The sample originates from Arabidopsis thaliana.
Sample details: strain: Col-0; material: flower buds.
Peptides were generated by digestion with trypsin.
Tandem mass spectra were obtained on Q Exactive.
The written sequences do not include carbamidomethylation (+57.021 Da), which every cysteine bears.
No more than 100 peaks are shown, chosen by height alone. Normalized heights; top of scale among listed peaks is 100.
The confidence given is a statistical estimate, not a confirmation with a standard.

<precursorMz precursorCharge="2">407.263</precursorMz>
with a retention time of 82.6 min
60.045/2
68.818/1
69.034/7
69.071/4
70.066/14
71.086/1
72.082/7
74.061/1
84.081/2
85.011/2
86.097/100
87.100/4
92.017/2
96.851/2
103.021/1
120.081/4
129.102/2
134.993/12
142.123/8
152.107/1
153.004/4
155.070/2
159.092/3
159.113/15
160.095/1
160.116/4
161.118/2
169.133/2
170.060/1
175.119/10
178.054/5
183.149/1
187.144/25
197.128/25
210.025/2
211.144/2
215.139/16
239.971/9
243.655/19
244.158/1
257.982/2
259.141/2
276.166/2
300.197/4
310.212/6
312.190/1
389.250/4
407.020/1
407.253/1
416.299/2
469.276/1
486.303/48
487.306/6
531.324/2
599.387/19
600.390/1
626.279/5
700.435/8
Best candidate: ITLPLTR
Confidence: 0.99
Formula: C37H68N10O10
Explained intensity: 72%
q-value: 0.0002
Identified fragments:
70.07: P immonium
74.06: T immonium
86.10: L/I immonium
87.10: L/I immonium isotope
175.12: y1+
183.15: internal-LP-CO
187.14: a2+
197.13: b2-H2O+
211.14: internal-LP
215.14: b2+
243.66: y4++
244.16: y4++ isotope
259.14: y2-NH3+
276.17: y2+
300.20: y5++
310.21: b3-H2O+
312.19: internal-TLP
389.25: y3+
469.28: y4-NH3+
486.30: y4+
487.31: y4+ isotope
599.39: y5+
600.39: y5+ isotope
700.44: y6+